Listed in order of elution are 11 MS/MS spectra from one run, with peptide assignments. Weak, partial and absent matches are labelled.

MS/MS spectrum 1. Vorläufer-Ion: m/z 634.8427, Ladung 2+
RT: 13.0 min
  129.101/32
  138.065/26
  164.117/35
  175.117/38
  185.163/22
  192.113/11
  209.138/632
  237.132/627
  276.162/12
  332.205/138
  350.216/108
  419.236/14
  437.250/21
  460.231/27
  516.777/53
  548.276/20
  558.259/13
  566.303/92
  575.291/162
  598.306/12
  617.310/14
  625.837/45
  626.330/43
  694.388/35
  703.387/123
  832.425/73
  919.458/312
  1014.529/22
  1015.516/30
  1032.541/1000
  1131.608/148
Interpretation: unidentified

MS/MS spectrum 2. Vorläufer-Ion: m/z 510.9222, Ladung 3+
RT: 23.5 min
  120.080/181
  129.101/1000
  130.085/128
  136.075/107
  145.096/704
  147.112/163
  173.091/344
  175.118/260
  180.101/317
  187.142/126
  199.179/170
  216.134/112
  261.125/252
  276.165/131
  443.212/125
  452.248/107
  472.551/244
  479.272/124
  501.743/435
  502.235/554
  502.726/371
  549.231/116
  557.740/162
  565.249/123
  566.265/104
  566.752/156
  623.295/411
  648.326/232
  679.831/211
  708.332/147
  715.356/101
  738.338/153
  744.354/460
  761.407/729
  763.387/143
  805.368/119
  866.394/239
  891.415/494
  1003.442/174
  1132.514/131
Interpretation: unassigned

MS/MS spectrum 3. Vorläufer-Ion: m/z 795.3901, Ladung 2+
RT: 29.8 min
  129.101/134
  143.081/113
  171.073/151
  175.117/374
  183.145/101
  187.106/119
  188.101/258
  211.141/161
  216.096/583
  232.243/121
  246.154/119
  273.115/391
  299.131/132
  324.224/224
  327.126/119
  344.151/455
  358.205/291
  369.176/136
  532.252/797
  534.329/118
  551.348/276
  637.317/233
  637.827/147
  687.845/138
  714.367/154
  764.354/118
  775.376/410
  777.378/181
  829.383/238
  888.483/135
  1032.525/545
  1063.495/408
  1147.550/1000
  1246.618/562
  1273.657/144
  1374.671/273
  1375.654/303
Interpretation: NTGAVDGSLSEEAALR 0.90
Chemical formula: C64H108N20O27
Precursor error: -2.3 ppm
Peptide ends: one end was not made by the enzyme
Stretches of unproven order: N1-T2, G7-S8, S10-L15
Ion assignments: 143.081: int(AA), 175.117: y(1), 188.101: a(2), 216.096: b(2), 273.115: b(3), 327.126: b(4)-17, 344.151: b(4), 687.845: y(14)^2, 775.376: y(7), 888.483: y(8), 1032.525: y(10), 1147.550: y(11), 1246.618: y(12), 1374.671: y(14)

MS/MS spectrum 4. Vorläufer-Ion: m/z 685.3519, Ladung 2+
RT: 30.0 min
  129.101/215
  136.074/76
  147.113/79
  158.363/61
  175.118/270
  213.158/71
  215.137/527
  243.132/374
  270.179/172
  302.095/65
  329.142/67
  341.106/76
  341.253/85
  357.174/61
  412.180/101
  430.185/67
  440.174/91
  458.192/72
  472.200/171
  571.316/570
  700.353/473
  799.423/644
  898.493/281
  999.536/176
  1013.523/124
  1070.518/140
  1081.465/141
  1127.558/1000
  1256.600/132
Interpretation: IEGGDVVEPLGER 0.99
Chemical formula: C58H96N16O22
Precursor error: +0.5 ppm
Peptide ends: one end was not made by the enzyme
Stretches of unproven order: P9-E12
Ion assignments: 175.118: y(1), 215.137: a(2), 243.132: b(2), 329.142: int(GGDV), 357.174: b(4), 472.200: b(5), 571.316: y(5), 700.353: y(6), 799.423: y(7), 898.493: y(8), 1013.523: y(9), 1127.558: y(11), 1256.600: y(12)

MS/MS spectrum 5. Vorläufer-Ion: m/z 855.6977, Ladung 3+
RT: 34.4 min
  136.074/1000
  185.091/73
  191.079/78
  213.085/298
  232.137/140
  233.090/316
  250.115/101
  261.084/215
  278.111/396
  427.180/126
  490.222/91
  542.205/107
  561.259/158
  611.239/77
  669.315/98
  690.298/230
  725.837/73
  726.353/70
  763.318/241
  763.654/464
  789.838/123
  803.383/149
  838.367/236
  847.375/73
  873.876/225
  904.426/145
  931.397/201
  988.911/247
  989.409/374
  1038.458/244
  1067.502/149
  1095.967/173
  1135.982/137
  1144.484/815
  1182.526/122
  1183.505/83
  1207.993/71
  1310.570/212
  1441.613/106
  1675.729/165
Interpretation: unknown

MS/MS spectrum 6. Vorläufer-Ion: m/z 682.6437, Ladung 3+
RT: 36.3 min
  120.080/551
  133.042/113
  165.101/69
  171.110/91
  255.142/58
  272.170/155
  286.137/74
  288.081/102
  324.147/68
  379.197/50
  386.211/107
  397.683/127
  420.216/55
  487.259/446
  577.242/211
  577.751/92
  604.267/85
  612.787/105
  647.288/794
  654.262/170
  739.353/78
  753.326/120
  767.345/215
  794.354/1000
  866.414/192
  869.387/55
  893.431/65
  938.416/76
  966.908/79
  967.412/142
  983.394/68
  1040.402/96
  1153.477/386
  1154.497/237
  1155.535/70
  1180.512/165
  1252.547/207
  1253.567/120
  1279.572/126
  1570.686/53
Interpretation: no peptide assigned

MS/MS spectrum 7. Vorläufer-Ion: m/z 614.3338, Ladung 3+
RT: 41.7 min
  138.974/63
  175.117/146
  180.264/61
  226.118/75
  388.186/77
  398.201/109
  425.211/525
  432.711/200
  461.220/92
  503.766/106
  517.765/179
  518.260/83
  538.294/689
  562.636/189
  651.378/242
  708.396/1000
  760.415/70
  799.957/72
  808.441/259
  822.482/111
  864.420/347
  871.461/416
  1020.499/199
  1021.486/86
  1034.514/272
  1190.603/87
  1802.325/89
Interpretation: VGS(-h2o)PERPLSDLGLISYR 0.80
Ion assignments: 175.117: y(1), 226.118: b(3), 425.211: y(3), 503.766: y(9)-17^2, 538.294: y(4), 651.378: y(5), 708.396: y(6), 808.441: y(14)^2, 871.461: y(16)^2, 1020.499: b(10), 1190.603: b(12)

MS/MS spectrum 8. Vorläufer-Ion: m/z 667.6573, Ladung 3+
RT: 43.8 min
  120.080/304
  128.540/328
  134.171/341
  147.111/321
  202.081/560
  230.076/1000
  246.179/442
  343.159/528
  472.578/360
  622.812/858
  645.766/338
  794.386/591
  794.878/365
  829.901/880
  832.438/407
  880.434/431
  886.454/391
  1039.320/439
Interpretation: NDIADVEHQFLSEQD(me)VK 0.25 / NDIADVEHQFLSE(me)QDVK 0.15
Positional isomers that this scan does not fully resolve.
Ion assignments (first sequence): 120.080: imm F, 147.111: y(1), 202.081: a(2), 230.076: b(2), 246.179: y(2), 343.159: b(3), 622.812: y(10)^2, 794.386: y(13)^2, 829.901: y(14)^2, 832.438: y(7), 886.454: y(15)^2

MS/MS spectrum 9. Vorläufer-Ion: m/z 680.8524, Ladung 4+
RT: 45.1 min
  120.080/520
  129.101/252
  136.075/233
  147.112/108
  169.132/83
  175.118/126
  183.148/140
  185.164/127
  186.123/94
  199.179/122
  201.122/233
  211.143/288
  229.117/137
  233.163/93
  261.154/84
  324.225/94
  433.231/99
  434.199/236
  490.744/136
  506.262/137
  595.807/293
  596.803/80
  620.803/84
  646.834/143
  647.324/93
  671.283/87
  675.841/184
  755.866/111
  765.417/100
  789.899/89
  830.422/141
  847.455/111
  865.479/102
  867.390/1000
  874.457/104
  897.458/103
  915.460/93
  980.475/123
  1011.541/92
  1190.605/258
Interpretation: LKHDLQEFIDSTTPLIPVHDEDR as its M+2 isotope 0.90
Chemical formula: C120H188N32O40
Stretches of unproven order: L1-F8, I9-T13, P14-L15, P17-D22
Ion assignments: 120.080: imm F, 175.118: y(1), 183.148: int(PL-28), 201.122: int(DL-28), 211.143: int(PL), 229.117: int(DL), 324.225: int(PLI), 434.199: y(7)^2, 490.744: y(8)^2, 506.262: b(8)^2, 595.807: y(10)^2, 675.841: p-18^4, 755.866: b(13)-18^2, 867.390: y(7), 980.475: y(8), 1190.605: y(10)

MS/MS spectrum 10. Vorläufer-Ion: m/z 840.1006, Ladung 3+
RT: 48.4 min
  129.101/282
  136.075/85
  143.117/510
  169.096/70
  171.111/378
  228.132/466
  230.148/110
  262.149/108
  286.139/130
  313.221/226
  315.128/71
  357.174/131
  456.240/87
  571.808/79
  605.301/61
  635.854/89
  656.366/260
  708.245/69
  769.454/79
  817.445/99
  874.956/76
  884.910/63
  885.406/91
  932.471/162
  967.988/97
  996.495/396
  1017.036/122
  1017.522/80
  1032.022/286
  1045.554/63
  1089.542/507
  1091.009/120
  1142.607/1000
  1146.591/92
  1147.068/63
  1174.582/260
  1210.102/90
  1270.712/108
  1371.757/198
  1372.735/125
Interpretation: no reliable match

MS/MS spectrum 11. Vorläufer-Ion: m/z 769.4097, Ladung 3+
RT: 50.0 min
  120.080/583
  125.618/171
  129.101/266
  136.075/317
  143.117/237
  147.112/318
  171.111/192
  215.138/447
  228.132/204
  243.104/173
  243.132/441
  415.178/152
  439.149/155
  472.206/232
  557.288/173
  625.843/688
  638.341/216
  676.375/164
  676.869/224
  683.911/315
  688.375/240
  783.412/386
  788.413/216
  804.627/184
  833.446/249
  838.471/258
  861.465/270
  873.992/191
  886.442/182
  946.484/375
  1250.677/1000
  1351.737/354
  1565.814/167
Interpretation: IEGDGIGVDVTPAMIHVVDAAVK 0.90
Chemical formula: C101H168N26O33S
Precursor error: +3.7 ppm
Peptide ends: one end was not made by the enzyme
Stretches of unproven order: I1-E2, G3-D4, G7-V8, D9-V10, P12-I15, H16-V22
Ion assignments: 129.101: y(1)-18, 143.117: int(GI-28), 147.112: y(1), 171.111: int(GI), 215.138: a(2), 228.132: int(GIG), 243.132: b(2), 415.178: b(4), 472.206: b(5), 625.843: y(12)^2, 676.375: y(13)^2, 783.412: y(15)^2, 838.471: y(8), 861.465: y(17)^2, 1250.677: y(12), 1351.737: y(13), 1565.814: y(15)

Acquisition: The sample was digested using trypsin. Acquisition details: instrument Orbitrap Exploris 480, fragmentation HCD.